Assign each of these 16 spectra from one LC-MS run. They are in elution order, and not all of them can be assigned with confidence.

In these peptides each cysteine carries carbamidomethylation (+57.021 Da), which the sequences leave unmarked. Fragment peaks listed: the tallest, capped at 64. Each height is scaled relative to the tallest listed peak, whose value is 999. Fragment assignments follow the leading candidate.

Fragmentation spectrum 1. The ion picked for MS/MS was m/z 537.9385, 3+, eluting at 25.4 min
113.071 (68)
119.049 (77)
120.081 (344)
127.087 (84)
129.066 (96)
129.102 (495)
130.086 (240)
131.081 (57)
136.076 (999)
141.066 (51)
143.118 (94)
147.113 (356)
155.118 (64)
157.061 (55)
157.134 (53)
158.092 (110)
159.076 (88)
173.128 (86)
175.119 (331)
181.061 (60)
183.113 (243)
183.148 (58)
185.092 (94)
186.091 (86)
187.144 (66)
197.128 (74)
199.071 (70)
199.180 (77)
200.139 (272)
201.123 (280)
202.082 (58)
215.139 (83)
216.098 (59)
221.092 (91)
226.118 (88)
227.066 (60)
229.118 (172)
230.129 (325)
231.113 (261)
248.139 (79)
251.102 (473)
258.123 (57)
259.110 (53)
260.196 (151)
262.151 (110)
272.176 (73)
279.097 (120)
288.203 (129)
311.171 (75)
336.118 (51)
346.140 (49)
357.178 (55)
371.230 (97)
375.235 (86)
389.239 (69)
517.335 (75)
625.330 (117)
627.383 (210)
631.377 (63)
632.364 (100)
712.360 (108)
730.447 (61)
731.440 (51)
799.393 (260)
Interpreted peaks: {"129.102": "y1-H2O", "130.086": "y1-NH3", "136.076": "imm(Y)", "147.113": "y1", "201.123": "a2", "229.118": "b2", "260.196": "y2", "336.118": "internal DYG", "371.230": "y3-H2O", "389.239": "y3", "517.335": "y4", "631.377": "y5", "730.447": "y6"}
Assignment: IDYGTNSMVNKEIK, high, 99%
Modified residues: none
Mass error: -2.3 ppm
Probably mixed in: QFSSSYLSR (2+, m/z 537.76): y1 175.119, y2 262.151, y3 375.235, y5 625.330, y6 712.360, y7 799.393

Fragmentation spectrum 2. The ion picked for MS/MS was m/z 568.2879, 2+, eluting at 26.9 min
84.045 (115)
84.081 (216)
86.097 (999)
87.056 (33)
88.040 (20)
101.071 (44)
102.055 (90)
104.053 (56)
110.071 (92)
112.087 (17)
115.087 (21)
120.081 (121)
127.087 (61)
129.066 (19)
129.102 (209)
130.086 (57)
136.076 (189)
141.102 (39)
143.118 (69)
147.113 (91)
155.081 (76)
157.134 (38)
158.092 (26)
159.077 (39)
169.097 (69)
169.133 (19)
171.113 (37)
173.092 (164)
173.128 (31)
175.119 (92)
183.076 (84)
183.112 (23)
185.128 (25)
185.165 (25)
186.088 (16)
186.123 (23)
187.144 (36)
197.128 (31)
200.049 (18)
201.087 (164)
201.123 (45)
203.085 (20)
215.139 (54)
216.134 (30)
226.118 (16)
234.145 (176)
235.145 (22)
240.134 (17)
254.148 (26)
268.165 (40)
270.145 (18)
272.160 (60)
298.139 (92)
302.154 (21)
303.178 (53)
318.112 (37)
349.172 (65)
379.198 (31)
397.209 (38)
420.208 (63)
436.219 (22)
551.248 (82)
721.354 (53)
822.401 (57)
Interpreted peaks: {"84.045": "imm(E-H2O)", "84.081": "imm(K-NH3)", "86.097": "imm(L/I)", "88.040": "imm(D)", "102.055": "a1", "104.053": "imm(M)", "129.102": "y1-H2O", "130.086": "y1-NH3", "143.118": "internal GI-CO", "147.113": "y1", "157.134": "internal AI-CO", "159.077": "internal TG", "171.113": "internal GI", "173.092": "a2", "183.076": "b2-H2O", "185.128": "internal AI", "187.144": "internal IT-CO", "197.128": "internal IT-H2O", "201.087": "b2", "203.085": "internal MA", "215.139": "internal IT", "216.134": "y2-H2O", "234.145": "y2", "254.148": "internal ITG-H2O", "272.160": "internal ITG", "302.154": "internal GIM", "318.112": "internal MAD", "349.172": "y3", "397.209": "b4-H2O", "420.208": "y4", "551.248": "y5", "721.354": "y7", "822.401": "y8"}
Assignment: EAITGIMADSK, high, 99%
Modified residues: none
Mass error: +1.9 ppm

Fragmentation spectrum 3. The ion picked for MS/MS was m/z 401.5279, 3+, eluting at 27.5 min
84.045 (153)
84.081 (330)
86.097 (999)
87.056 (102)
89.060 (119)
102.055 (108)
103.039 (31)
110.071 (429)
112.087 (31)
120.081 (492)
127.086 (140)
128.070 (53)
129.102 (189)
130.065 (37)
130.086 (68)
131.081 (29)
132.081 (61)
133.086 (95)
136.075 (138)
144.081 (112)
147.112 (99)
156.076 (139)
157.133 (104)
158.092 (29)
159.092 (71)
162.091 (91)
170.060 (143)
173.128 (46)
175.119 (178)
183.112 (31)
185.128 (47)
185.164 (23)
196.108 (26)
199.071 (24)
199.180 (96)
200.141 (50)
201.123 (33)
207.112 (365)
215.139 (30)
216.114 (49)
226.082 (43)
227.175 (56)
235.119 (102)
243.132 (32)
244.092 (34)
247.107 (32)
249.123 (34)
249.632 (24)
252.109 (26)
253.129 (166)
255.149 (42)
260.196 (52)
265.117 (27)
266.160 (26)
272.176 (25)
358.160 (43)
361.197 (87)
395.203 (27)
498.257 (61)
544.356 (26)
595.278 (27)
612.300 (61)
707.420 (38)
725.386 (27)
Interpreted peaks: {"84.045": "imm(E-H2O)", "86.097": "imm(L/I)", "87.056": "imm(N)", "102.055": "imm(E)", "110.071": "imm(H)", "112.087": "imm(R-NH3)", "120.081": "imm(F)", "158.092": "y1-NH3", "159.092": "imm(W)", "175.119": "y1", "207.112": "a2", "226.082": "internal EN-H2O", "244.092": "internal EN", "249.632": "y3 2+", "252.109": "internal NH", "361.197": "y2", "498.257": "y3", "595.278": "y4-NH3", "612.300": "y4", "725.386": "y5"}
Assignment: SFENLNHWR, fairly high, 95%
Modified residues: none
Mass error: -0.8 ppm

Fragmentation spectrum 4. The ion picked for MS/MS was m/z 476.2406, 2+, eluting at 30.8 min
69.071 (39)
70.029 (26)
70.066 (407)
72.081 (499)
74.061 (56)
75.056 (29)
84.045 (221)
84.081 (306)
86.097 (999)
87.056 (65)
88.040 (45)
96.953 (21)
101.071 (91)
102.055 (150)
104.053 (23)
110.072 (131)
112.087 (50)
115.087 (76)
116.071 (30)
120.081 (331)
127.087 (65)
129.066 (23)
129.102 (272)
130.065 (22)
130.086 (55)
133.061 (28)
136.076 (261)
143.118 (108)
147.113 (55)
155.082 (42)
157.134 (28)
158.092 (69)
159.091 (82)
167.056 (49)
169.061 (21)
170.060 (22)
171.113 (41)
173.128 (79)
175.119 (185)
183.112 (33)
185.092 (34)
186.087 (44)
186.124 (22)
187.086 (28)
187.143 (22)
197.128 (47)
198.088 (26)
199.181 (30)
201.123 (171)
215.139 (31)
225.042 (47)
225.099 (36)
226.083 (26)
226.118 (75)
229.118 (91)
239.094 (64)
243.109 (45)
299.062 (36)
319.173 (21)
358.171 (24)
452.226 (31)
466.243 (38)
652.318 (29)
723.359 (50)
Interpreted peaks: {"86.097": "imm(L/I)", "88.040": "imm(D)", "112.087": "imm(R-NH3)", "120.081": "imm(F)", "158.092": "y1-NH3", "159.091": "imm(W)", "175.119": "y1", "201.123": "a2", "229.118": "b2", "319.173": "y3", "466.243": "y4", "652.318": "y5", "723.359": "y6"}
Assignment: IDAWFGSR, low, 55%

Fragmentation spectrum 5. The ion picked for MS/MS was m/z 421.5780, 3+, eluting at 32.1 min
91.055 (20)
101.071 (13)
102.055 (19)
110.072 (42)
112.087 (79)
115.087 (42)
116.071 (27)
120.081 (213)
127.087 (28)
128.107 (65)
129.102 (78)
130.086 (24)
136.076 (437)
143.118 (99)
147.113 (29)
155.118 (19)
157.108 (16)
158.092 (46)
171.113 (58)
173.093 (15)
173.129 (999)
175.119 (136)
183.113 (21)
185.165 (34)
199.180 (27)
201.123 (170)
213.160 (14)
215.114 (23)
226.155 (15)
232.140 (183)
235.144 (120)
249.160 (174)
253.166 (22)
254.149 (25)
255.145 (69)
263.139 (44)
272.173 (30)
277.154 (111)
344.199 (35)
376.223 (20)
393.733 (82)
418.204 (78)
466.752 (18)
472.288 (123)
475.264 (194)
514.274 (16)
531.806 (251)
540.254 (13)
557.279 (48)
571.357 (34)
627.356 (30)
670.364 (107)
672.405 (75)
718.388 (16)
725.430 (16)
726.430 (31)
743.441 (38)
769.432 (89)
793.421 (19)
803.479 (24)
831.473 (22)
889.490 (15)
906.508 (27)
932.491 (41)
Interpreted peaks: {"102.055": "imm(E)", "112.087": "imm(R-NH3)", "136.076": "imm(Y)", "157.108": "y1-H2O", "158.092": "y1-NH3", "173.129": "a2", "175.119": "y1", "183.113": "b2-H2O", "185.165": "internal IV-CO", "201.123": "b2", "213.160": "internal IV", "249.160": "internal LY-CO", "277.154": "internal LY", "344.199": "y5 2+", "376.223": "internal YIV", "393.733": "y6 2+", "531.806": "y8 2+", "670.364": "y5-NH3", "769.432": "y6-NH3"}
Assignment: SLYIVRNELR, medium, 80%; else SLIYVRNELR, very low, 10%
These differ by one swap of neighbours.

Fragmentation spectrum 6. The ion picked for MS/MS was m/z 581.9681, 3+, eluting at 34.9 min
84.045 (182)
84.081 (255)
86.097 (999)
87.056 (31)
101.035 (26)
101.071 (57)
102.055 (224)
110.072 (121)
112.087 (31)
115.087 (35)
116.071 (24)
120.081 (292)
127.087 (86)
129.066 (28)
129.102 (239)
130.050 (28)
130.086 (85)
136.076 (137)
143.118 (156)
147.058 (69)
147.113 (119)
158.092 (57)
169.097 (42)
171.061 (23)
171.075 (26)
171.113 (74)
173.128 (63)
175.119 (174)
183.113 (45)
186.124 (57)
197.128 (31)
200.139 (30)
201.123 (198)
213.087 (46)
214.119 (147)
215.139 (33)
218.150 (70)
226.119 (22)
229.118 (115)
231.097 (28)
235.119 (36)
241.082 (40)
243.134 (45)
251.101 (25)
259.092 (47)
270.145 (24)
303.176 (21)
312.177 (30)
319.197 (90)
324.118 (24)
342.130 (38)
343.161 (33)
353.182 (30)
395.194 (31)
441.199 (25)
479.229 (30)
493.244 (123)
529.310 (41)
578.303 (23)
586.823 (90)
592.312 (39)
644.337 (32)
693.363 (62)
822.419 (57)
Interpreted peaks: {"84.045": "imm(E-H2O)", "86.097": "imm(L/I)", "101.071": "imm(Q)", "102.055": "imm(E)", "112.087": "imm(R-NH3)", "158.092": "y1-NH3", "175.119": "y1", "201.123": "a2", "229.118": "b2", "529.310": "y9 2+", "586.823": "y10 2+", "644.337": "y11 2+"}
Assignment: VEVEDDRVLQISGER, fairly high, 90%
Modified residues: none
Mass error: +1.5 ppm

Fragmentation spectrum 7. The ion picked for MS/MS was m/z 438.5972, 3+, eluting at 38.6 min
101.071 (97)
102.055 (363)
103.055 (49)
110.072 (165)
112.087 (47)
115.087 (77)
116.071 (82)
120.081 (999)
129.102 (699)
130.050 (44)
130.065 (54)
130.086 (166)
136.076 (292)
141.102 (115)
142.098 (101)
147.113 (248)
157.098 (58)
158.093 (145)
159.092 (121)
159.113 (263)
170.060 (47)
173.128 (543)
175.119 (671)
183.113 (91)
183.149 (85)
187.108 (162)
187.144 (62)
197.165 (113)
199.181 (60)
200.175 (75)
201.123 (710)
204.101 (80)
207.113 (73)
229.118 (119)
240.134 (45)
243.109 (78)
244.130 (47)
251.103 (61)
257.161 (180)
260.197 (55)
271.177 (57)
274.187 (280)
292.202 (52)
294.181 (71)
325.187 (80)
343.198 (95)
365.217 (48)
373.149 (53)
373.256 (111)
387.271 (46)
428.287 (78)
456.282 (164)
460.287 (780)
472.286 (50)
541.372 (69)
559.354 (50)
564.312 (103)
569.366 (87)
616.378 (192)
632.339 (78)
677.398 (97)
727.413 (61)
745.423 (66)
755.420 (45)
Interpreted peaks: {"102.055": "imm(E)", "112.087": "imm(R-NH3)", "158.093": "y1-NH3", "175.119": "y1", "200.175": "a2", "244.130": "internal GVS", "257.161": "y2-NH3", "271.177": "y5-H2O 2+", "274.187": "y2", "325.187": "b3-H2O", "343.198": "b3", "373.256": "y3", "428.287": "a4", "456.282": "b4", "460.287": "y4", "541.372": "a5", "559.354": "y5", "569.366": "b5", "616.378": "y6", "727.413": "y7-H2O", "745.423": "y7"}
Assignment: KVDLLEGVSVVR, high, 99%
Modified residues: none
Mass error: -1.3 ppm

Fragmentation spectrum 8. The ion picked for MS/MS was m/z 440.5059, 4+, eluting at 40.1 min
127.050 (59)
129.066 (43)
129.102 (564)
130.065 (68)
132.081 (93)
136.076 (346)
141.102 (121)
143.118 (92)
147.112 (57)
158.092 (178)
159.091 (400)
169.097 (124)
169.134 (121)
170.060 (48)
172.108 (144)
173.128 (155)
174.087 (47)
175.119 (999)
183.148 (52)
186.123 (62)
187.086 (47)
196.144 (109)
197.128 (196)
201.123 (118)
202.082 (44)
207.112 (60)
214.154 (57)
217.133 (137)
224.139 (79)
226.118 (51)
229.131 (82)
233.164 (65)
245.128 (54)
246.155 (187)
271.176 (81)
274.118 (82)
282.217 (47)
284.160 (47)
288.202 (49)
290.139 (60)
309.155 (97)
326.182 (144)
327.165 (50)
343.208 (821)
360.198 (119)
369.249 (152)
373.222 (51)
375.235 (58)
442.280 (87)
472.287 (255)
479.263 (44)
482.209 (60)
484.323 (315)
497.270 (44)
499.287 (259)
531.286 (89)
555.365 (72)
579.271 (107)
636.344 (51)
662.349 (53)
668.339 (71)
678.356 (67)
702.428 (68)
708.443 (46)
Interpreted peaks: {"158.092": "y1-NH3", "172.108": "y3 2+", "175.119": "y1", "214.154": "a2", "224.139": "b2-H2O", "229.131": "y2-NH3", "246.155": "y2", "326.182": "y3-NH3", "343.208": "y3", "373.222": "internal PFK", "442.280": "y4", "555.365": "y5", "668.339": "b6-NH3", "702.428": "y6"}
Assignment: QLKSNNPFKFLVPAR, fairly high, 90%
Modified residues: none
Mass error: +0.2 ppm

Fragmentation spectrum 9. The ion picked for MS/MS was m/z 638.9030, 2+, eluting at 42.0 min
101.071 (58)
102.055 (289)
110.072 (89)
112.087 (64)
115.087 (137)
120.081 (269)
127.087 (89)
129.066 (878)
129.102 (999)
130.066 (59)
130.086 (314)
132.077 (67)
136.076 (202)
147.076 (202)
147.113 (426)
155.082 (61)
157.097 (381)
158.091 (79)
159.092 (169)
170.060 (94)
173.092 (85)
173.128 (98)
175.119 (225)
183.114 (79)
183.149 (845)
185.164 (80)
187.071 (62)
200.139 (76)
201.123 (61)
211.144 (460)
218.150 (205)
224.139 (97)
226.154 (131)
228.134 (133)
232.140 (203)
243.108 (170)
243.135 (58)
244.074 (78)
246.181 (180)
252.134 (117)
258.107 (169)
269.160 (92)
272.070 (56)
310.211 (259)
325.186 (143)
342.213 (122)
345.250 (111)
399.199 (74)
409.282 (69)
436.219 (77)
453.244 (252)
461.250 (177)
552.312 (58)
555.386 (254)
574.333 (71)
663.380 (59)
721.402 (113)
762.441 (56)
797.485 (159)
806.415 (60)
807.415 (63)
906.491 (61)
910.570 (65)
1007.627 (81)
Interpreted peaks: {"101.071": "imm(Q)", "129.102": "a2", "130.086": "y1-NH3", "147.113": "y1", "157.097": "b2", "246.181": "y2", "310.211": "internal VLP", "325.186": "internal PIN", "345.250": "y3", "409.282": "internal PIVV", "453.244": "internal PINQ", "555.386": "y5", "663.380": "internal PINQPI", "797.485": "y7", "910.570": "y8", "1007.627": "y9"}
Assignment: GVLPINQPIVVK, high, 99%
Modified residues: none
Mass error: -0.0 ppm

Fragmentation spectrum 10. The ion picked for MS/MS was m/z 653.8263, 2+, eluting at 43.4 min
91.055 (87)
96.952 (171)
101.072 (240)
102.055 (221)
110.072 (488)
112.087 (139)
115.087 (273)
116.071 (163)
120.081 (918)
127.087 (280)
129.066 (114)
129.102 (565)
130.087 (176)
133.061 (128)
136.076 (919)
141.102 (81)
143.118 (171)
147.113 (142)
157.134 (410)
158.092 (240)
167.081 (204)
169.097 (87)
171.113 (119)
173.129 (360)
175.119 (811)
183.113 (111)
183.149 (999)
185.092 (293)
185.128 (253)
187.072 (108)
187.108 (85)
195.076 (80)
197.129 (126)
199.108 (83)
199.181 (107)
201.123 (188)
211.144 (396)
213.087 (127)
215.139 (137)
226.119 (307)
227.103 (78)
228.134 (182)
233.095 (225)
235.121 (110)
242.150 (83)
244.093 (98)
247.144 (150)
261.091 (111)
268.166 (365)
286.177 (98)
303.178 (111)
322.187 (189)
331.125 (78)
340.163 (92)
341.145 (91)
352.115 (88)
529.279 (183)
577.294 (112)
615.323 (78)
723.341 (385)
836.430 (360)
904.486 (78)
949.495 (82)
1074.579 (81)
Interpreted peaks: {"102.055": "a1", "112.087": "imm(R-NH3)", "120.081": "imm(F)", "158.092": "y1-NH3", "175.119": "y1", "228.134": "internal IGG", "233.095": "a2", "261.091": "b2", "322.187": "y2", "723.341": "y7", "836.430": "y8"}
Assignment: EMPIIGGTGEFR, high, 99%
Modified residues: none
Mass error: -0.5 ppm

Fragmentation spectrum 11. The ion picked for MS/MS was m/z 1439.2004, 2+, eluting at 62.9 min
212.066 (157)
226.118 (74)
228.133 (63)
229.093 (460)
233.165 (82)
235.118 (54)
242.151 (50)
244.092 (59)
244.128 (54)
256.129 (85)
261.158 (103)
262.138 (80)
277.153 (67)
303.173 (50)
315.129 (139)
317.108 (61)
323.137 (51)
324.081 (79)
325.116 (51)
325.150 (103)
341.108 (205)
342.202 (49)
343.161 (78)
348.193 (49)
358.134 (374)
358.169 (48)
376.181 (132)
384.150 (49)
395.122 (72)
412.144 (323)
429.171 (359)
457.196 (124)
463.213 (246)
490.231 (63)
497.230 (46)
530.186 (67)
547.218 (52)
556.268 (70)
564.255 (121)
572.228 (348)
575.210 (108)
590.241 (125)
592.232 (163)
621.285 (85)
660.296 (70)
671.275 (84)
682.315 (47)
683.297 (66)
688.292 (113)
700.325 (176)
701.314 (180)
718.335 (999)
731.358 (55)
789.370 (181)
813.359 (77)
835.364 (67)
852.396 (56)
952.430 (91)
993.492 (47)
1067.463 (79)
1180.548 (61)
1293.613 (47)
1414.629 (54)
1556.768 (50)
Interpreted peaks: {"212.066": "b2-NH3", "226.118": "internal APG", "228.133": "internal IN", "229.093": "b2", "233.165": "internal LF-CO", "244.092": "internal NE", "244.128": "y2-H2O", "256.129": "internal PGT", "261.158": "internal LF", "262.138": "y2", "277.153": "internal YL", "315.129": "internal NEA", "317.108": "internal SND", "341.108": "b3-NH3", "342.202": "internal LLD", "343.161": "internal IND", "348.193": "internal AYL", "358.134": "b3", "358.169": "y3-H2O", "376.181": "y3", "412.144": "b4-NH3", "429.171": "b4", "463.213": "y4", "490.231": "internal FIND", "564.255": "y5", "572.228": "internal PGTSND", "575.210": "b5-NH3", "592.232": "b5", "621.285": "y6", "688.292": "b6-NH3", "700.325": "y7-H2O", "701.314": "y7-NH3", "718.335": "y7", "789.370": "y8", "835.364": "b7-NH3", "852.396": "b7", "952.430": "y9", "1067.463": "y10", "1180.548": "y11", "1293.613": "y12"}
Assignment: NNEAYLFINDKYVLLDYAPGTSNDK, high, 99%
Modified residues: none
Mass error: -0.2 ppm

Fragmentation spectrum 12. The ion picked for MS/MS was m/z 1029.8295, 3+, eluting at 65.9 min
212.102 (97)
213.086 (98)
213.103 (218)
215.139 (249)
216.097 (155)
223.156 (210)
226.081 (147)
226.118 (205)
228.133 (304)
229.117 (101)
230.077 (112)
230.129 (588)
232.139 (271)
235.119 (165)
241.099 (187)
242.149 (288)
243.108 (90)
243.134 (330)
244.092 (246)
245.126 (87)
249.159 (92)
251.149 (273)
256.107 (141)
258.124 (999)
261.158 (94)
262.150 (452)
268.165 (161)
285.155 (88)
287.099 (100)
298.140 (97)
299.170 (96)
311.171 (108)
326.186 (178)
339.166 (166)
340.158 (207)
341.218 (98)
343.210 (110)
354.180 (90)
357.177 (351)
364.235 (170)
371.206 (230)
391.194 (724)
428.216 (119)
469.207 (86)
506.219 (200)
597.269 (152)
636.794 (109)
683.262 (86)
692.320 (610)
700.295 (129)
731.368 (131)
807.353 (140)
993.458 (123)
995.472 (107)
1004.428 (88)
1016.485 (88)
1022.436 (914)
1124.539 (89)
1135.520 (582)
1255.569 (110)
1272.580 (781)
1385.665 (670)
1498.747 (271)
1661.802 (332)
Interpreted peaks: {"215.139": "internal LE-CO", "216.097": "internal SQ", "223.156": "internal IH-CO", "226.081": "internal EN-H2O", "228.133": "internal NL", "230.077": "internal DN", "230.129": "a2", "243.134": "internal LE", "244.092": "internal EN", "245.126": "y2-NH3", "251.149": "internal IH", "258.124": "b2", "262.150": "y2", "287.099": "internal DNG", "299.170": "internal NLA", "339.166": "internal LEN-H2O", "343.210": "a3", "357.177": "internal LEN", "364.235": "internal IIH", "371.206": "b3", "391.194": "y3", "428.216": "internal ALEN", "506.219": "y4", "597.269": "b5-NH3", "636.794": "y11 2+", "692.320": "y6", "807.353": "y7", "1004.428": "y9-H2O", "1022.436": "y9", "1135.520": "y10", "1272.580": "y11", "1385.665": "y12", "1498.747": "y13", "1661.802": "y14"}
Assignment: WALENLADNGDNIYIIHISQDSVDESR, high, 99%
Modified residues: none
Mass error: +2.8 ppm

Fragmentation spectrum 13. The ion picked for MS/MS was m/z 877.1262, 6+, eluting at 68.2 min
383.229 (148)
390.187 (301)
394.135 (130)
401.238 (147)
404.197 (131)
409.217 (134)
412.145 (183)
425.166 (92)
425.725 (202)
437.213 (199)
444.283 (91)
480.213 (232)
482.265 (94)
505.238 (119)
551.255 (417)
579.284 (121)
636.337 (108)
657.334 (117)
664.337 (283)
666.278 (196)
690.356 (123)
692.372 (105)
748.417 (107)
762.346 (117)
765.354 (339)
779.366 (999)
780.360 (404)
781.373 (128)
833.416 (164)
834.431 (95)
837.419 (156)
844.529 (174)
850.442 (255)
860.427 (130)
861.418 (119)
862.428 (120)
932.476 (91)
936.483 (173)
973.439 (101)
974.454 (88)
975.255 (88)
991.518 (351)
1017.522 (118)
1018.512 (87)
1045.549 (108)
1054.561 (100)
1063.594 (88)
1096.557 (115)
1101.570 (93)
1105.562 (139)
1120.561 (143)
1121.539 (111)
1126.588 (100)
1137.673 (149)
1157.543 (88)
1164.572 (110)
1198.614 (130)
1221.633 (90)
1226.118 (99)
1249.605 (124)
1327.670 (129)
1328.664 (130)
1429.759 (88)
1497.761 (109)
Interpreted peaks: nothing assigned
Assignment: not identified

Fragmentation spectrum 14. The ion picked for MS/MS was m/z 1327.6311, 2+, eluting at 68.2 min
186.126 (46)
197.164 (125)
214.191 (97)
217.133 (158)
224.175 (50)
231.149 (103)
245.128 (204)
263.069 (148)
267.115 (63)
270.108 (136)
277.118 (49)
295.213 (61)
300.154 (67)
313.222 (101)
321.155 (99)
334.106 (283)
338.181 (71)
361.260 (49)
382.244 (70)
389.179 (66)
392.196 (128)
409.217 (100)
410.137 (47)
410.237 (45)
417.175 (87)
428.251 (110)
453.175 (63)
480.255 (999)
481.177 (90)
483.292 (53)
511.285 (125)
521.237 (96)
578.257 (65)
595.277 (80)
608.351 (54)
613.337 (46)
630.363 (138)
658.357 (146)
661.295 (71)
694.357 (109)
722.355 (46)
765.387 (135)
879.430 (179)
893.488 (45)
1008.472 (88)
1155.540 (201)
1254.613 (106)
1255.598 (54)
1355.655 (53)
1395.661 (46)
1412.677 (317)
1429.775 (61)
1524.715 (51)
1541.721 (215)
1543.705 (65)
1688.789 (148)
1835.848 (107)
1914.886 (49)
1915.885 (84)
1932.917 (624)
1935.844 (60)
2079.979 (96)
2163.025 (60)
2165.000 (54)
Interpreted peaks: {"214.191": "a2", "217.133": "internal FP-CO", "224.175": "b2-H2O", "245.128": "internal FP", "263.069": "internal DM(+15.99)", "277.118": "internal FE", "295.213": "b3-H2O", "300.154": "internal IAD", "313.222": "b3", "321.155": "y2-NH3", "334.106": "internal ADM(+15.99)", "338.181": "y2", "392.196": "y3-NH3", "409.217": "y3", "410.137": "internal DM(+15.99)F", "410.237": "b4-H2O", "428.251": "b4", "480.255": "y4", "481.177": "internal ADM(+15.99)F", "511.285": "b5-CH4SO", "521.237": "internal PFFE", "578.257": "y5-NH3", "595.277": "y5", "658.357": "b6-CH4SO", "694.357": "a6", "722.355": "b6", "765.387": "y7", "879.430": "y8", "1008.472": "y9", "1155.540": "y10", "1254.613": "y11", "1355.655": "y12", "1395.661": "y13-NH3", "1412.677": "y13", "1541.721": "y14", "1688.789": "y15", "1835.848": "y16", "1914.886": "y17-H2O", "1915.885": "y17-NH3", "1932.917": "y17", "2079.979": "y18", "2163.025": "y19-CH4SO"}
Assignment: KIADM(+15.99)FPFFEGTVFENGIDAAYR, high, 99%
Modified residues: oxidation on M5
Mass error: -1.7 ppm

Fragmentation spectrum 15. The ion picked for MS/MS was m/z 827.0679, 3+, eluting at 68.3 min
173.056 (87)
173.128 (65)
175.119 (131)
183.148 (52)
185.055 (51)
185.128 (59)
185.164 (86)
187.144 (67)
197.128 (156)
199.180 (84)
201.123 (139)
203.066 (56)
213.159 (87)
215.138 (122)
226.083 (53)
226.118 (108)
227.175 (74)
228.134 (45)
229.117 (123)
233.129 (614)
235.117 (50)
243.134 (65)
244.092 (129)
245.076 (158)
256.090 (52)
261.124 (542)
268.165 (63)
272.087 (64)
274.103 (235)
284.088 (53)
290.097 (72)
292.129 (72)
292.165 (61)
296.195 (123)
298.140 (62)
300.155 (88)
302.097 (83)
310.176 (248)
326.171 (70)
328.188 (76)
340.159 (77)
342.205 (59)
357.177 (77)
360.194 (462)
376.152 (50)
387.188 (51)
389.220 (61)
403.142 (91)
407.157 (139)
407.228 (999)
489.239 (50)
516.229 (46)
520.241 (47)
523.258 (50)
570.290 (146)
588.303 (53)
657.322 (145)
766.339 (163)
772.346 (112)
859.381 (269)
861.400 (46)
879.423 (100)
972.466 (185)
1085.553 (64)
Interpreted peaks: {"173.056": "internal GD", "173.128": "internal LS-CO", "185.055": "internal SD-H2O", "185.164": "internal LV-CO", "187.144": "internal LT-CO", "197.128": "b2-CH4SO", "199.180": "internal LL-CO", "201.123": "internal LS", "203.066": "internal SD", "213.159": "internal LV", "215.138": "internal LT", "227.175": "internal LL", "229.117": "internal DL", "233.129": "a2", "243.134": "internal EL", "244.092": "internal QD", "245.076": "internal DE", "256.090": "internal TGD-H2O", "261.124": "b2", "272.087": "internal SDS-H2O", "274.103": "internal TGD", "284.088": "internal GDE-H2O", "290.097": "internal SDS", "292.129": "internal YQ", "292.165": "y2-H2O", "296.195": "b3-CH4SO", "302.097": "internal GDE", "310.176": "y2", "357.177": "internal QDL", "360.194": "b3", "387.188": "internal LTGD", "389.220": "y3-H2O", "403.142": "internal TGDE", "407.157": "internal YQD", "407.228": "y3", "520.241": "internal YQDL", "523.258": "b4", "570.290": "y4", "657.322": "y5", "766.339": "b6", "772.346": "y6", "859.381": "y7", "879.423": "b7", "972.466": "y8", "1085.553": "y9"}
Assignment: M(+15.99)LVYQDLLTGDELLSDSYPYK, high, 99%
Modified residues: oxidation on M1
Mass error: -2.3 ppm

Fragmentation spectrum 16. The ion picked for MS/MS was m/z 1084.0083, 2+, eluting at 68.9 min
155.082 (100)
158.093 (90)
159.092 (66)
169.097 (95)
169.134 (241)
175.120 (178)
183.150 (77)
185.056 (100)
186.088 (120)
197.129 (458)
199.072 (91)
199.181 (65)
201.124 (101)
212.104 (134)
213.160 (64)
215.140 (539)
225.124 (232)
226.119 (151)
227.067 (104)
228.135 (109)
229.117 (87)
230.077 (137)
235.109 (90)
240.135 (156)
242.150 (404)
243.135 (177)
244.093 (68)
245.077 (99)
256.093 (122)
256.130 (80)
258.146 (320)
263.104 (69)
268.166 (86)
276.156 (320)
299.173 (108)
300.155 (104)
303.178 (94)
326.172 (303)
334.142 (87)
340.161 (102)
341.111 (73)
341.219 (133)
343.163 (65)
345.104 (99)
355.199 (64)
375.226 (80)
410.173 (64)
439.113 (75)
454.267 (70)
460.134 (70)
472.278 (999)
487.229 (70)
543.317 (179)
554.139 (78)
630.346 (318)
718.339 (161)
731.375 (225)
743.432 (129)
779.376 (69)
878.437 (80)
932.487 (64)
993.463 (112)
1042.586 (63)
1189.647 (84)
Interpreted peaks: {"215.140": "a2", "225.124": "b2-H2O", "243.135": "b2", "256.130": "internal SAP", "258.146": "y2-H2O", "268.166": "internal APV", "276.156": "y2", "300.155": "internal DAL", "326.172": "internal PVE", "334.142": "internal FDA", "345.104": "internal DND", "355.199": "internal SAPV", "375.226": "y3", "410.173": "internal DFF", "454.267": "y4-H2O", "460.134": "internal DNDD", "472.278": "y4", "543.317": "y5", "630.346": "y6", "743.432": "y7", "1042.586": "y10", "1189.647": "y11"}
Assignment: ELEDNDDFFDALISAPVEK, high, 99%
Modified residues: none
Mass error: +0.7 ppm

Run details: Proteins were proteolysed with trypsin. Frag. method: HCD.